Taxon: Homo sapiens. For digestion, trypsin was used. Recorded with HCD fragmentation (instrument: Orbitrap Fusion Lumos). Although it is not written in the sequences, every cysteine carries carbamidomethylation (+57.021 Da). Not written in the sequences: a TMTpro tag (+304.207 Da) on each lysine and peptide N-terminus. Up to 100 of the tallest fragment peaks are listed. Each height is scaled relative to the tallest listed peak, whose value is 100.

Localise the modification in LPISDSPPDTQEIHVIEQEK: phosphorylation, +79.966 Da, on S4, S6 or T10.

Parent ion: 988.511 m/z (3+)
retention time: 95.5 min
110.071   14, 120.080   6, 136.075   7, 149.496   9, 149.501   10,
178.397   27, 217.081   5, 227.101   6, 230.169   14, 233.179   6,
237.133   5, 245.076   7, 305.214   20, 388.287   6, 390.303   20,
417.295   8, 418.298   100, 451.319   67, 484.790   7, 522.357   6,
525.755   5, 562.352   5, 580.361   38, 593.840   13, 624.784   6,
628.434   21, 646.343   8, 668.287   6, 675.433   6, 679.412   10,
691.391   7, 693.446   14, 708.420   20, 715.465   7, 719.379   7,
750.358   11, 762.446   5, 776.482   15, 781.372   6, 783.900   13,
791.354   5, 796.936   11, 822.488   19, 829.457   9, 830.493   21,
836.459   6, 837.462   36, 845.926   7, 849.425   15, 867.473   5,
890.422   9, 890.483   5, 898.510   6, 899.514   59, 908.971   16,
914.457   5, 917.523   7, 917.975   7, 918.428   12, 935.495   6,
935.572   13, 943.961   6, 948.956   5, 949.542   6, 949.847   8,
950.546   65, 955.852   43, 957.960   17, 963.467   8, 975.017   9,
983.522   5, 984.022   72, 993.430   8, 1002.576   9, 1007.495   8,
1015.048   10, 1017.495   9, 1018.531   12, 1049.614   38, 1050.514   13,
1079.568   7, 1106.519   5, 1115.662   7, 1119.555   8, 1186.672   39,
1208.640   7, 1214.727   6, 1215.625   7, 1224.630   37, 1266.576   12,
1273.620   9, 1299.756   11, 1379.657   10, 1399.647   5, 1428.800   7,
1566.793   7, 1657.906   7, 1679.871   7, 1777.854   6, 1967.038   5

The evidence from b4 at 715.465 and b5 at 830.493 fits S6 and not S4. Agreement with y11(2+) at 829.457, y14(2+) at 984.022 and y11 at 1657.906 is found for S6 but not for T10. S6 is the modified position, so the peptide reads LPISDS[+79.9663]PPDTQEIHVIEQEK.

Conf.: 99%
Peaks accounted for: 451.319 (y1), 580.361 (y2), 708.420 (y3), 837.462 (y4), 950.546 (y5), 1049.614 (y6), 1186.672 (y7), 593.840 (y7(2+)), 1299.756 (y8), 1428.800 (y9), 1657.906 (y11), 829.457 (y11(2+)), 935.495 (y13(2+)), 1967.038 (y14), 984.022 (y14(2+)), 1273.620 (y19(2+)), 418.298 (b1), 628.434 (b3), 715.465 (b4), 830.493 (b5), 1777.854 (b13), 957.960 (b14(2+)), 1007.495 (b15(2+)), 562.352 (y2-H2O), 691.391 (y3-NH3), 975.017 (y14-H2O(2+)), 1018.531 (y15-H3PO4(2+)), 1224.630 (y19-H3PO4(2+)), 899.514 (b6-H3PO4), 1208.640 (b9-H3PO4), 1566.793 (b12-H3PO4), 1679.871 (b13-H3PO4), 908.971 (b14-H3PO4(2+)), 948.956 (b14-H2O(2+)), 1015.048 (b16-H3PO4(2+)), 1079.568 (b17-H3PO4(2+)), 1119.555 (b17-H2O(2+)), 390.303 (a1), 955.852 (prec-H3PO4(3+)), 217.081 (internal-DT), 237.133 (internal-HV), 668.287 (internal-PPDTQE), 110.071 (H immonium), 305.214 (cleaved tag)